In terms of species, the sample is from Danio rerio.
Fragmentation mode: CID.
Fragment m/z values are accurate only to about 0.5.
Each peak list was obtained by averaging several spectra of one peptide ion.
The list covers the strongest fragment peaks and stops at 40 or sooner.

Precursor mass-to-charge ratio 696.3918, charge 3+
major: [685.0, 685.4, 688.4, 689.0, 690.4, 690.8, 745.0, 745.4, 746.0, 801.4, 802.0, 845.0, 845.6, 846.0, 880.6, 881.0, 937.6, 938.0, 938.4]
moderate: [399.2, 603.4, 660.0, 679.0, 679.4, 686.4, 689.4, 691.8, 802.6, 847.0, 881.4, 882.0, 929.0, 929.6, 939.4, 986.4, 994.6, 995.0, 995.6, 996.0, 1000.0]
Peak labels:
603.4,y11^2
660.0,y12^2 +I
688.4,y13^2 +G
745.0,y14^2 +I
801.4,y15^2 +L
881.0,y17^2 +AS
937.6,y18^2 +N
994.6,y19^2 +N
399.2,b4
690.8,parent-18^3
Candidates: {"VNNASLIGIGYTQSLRPGVK": 0.99}
Modified residues: none
Elemental formula: C92H155N27O28
Share of listed intensity explained: 26%
Cleavages seen: 9 of 19
Order taken from the database: G10-K20